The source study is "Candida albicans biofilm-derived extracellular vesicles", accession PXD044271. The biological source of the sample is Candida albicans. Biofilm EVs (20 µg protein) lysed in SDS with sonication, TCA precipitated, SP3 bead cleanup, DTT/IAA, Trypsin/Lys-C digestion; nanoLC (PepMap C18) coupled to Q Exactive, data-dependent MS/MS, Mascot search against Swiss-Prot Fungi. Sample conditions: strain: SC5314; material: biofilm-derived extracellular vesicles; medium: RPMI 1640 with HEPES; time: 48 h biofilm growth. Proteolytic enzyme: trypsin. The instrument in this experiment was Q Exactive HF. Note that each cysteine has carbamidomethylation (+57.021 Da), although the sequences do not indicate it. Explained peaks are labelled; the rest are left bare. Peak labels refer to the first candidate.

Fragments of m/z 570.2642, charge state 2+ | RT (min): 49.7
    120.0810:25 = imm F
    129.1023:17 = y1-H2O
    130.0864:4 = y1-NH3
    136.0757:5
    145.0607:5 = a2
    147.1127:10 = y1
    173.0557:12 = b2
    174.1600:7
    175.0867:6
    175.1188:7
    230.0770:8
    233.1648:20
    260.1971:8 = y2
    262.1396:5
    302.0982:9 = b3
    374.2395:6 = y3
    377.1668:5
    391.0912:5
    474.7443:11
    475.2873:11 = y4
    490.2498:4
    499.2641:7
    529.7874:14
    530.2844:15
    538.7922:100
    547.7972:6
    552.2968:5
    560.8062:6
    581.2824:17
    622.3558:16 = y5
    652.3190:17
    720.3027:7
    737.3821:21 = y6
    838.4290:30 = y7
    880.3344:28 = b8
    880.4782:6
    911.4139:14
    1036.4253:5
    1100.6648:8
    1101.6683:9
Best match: DGETDFTNLK
Estimated probability: 99%
Modified residues: none | Chemical formula: C48H74N12O20 | Calculated mass: 1138.5142 Da | Precursor mass error: -0.3 ppm | Bonds covered: 8 of 9 | From protein: Crd2p (CRD2, A0A1D8PL78) | Residues: 67-76 | Organism: Candida albicans | Precursor neutral mass: 1138.514 Da | Order not shown by the fragments: D1-G2